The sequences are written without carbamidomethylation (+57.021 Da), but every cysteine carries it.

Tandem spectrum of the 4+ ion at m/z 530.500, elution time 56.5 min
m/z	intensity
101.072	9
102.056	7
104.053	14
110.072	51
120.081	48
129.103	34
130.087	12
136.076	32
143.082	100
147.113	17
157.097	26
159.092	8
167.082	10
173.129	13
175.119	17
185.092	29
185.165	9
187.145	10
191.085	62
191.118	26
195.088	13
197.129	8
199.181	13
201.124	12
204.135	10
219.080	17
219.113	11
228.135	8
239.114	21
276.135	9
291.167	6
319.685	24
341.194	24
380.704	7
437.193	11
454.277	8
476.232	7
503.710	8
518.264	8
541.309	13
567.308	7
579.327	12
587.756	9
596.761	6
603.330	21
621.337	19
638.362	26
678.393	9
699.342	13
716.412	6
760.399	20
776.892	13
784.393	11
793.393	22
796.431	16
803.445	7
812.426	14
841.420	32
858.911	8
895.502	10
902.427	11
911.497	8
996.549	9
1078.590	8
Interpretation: SMPSMGYMTHTVSAPSLHGK (0.99)
Mods: none
Elemental formula: C90H143N25O28S3
Matched intensity: 42%
From protein: Pleckstrin homology domain-containing family A member 7 (PLEKHA7, Q6IQ23)
Position in protein: 631-650
Species: Homo sapiens
Precursor neutral mass: 2117.971 Da
What each peak is: 104.053 = M immonium | 110.072 = H immonium | 129.103 = y1-H2O | 130.087 = y1-NH3 | 136.076 = Y immonium | 147.113 = y1 | 191.085 = a2 | 204.135 = y2 | 219.080 = b2 | 319.685 = y6²⁺ | 341.194 = y3 | 454.277 = y4 | 541.309 = y5 | 567.308 = y11²⁺ | 621.337 = y6-NH3 | 638.362 = y6 | 784.393 = y15-H2O²⁺ | 793.393 = y15²⁺ | 796.431 = y8 | 858.911 = y16²⁺ | 895.502 = y9 | 902.427 = y17²⁺ | 996.549 = y10

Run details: The sample was prepared from Homo sapiens. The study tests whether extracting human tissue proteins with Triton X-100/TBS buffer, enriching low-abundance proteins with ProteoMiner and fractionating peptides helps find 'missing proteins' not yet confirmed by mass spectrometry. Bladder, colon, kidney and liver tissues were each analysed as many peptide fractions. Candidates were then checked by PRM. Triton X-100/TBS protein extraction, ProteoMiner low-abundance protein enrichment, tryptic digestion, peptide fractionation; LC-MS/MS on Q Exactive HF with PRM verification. Sample details: material: bladder tissue; method: LC-MS/MS, Q Exactive HF. Enzyme: trypsin. Acquired with HCD fragmentation.